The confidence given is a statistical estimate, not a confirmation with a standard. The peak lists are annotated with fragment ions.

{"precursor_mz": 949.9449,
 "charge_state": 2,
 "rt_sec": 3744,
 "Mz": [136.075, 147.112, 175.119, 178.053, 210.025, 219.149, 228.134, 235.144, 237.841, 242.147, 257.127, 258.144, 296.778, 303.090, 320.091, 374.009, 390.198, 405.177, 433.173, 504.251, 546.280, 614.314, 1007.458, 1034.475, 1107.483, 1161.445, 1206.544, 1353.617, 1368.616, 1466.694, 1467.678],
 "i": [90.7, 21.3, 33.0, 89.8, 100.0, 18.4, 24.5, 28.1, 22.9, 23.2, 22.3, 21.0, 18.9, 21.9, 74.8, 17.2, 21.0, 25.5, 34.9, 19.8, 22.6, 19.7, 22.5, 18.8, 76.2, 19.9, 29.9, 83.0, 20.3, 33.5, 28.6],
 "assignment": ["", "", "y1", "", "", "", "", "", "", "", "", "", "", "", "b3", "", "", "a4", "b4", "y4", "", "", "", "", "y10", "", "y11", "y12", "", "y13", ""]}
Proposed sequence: GM(+15.99)DIIFVTTANTDEEAR
Probability: 0.90
PTMs: oxidation on M2
Theoretical neutral mass: 1897.8728 Da
Precursor mass error: +1.3 ppm
Explained intensity: 37%
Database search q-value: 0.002
Stretches of unproven order: G1-D3, T8-D13, E14-A16

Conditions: Peptides were generated by digestion with trypsin. Run on Q Exactive HF.